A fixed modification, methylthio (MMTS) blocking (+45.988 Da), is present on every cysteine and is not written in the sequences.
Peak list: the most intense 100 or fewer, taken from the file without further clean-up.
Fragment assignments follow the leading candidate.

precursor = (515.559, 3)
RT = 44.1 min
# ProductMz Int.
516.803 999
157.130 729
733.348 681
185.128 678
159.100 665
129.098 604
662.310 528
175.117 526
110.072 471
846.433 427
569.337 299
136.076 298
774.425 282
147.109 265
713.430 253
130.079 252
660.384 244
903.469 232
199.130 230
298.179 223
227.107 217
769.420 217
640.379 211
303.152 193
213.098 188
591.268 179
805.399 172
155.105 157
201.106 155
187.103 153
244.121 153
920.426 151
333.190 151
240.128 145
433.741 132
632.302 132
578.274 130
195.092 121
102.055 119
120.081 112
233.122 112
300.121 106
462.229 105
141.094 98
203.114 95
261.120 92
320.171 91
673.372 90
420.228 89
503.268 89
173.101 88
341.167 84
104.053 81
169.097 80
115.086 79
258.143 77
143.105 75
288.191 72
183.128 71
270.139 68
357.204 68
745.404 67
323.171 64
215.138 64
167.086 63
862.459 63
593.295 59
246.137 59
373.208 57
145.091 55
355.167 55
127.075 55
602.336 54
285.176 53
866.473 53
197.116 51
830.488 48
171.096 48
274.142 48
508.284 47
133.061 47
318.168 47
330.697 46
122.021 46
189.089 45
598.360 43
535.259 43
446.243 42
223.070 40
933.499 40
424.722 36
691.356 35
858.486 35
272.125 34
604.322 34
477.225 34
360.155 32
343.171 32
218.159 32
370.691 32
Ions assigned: 333.19 y2 +WK, 632.30 y5 +PDS, 733.35 y6 +T, 420.23 b4, 102.06 Imm-E, 110.07 Imm-H
Candidate sequences: {"HGKPNECTPDSWK": 0.90}
Mods: only the fixed ones
Molecular formula: C65H97N19O21S2
Protein match: H/ACA ribonucleoprotein complex subunit DKC1 (DKC1, Q5ZJH9)
Protein positions: 399-411
Residues whose order the peaks leave open: H1-P4, N5-C7, P9-S11, W12-K13

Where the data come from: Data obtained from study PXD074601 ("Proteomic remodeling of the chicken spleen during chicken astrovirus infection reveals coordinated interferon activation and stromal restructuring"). Taxon: Gallus gallus. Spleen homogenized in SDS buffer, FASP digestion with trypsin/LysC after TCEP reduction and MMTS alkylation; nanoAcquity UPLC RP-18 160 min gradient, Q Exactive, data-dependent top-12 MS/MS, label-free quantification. The sample: strain: specific-pathogen-free White Leghorn; material: spleen; time: 4 days post-infection. The peptides come from proteins digested with trypsin. Acquisition instrument: Q Exactive.